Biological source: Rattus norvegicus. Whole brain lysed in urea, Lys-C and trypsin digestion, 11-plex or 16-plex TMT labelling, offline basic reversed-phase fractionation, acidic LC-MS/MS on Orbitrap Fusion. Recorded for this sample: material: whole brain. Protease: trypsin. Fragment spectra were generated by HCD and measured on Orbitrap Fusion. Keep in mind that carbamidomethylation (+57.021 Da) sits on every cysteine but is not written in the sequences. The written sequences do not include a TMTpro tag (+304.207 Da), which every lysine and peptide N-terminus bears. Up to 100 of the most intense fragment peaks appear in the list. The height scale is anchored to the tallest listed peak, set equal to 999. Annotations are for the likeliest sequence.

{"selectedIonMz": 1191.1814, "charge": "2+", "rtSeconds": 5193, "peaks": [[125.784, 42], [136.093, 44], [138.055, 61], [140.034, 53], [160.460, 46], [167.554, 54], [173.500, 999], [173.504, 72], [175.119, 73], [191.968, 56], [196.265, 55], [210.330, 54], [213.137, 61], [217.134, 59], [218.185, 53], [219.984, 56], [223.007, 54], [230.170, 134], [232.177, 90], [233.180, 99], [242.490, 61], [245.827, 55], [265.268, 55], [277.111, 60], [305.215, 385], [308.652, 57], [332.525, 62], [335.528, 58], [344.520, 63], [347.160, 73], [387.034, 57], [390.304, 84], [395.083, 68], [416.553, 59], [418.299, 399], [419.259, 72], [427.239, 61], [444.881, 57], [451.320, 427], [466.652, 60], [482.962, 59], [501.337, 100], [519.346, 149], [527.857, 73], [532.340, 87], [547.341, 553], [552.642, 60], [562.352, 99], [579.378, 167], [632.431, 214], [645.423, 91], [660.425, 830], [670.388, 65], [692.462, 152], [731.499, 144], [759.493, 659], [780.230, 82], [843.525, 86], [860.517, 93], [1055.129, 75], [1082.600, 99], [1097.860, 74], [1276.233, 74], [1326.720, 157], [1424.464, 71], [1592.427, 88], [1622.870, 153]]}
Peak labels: 451.320 y1 +K, 579.378 y2 +Q, 692.462 y3 +L, 1082.600 y7, 1326.720 y9 +PF, 1622.870 y12 +PAQ, 418.299 b1 +L, 547.341 b2 +E, 660.425 b3 +L, 759.493 b4 +V, 562.352 y2-NH3, 390.304 a1, 519.346 a2, 632.431 a3, 731.499 a4, 305.215 tag ion
Best candidate: LELVPAQPFSSSELQK (0.99)
PTMs: only the fixed ones; Elemental formula: C96[13C]14H179N21[15N]4O32; Calculated mass: 2380.3499 Da; Bond coverage: 9 of 15; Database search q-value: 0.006; Protein match: Pleckstrin homology and RhoGEF domain containing G1 (Plekhg1, A0ABK0LJM1); Residues: 127-142; Organism: Rattus norvegicus; Measured neutral mass: 2380.348 Da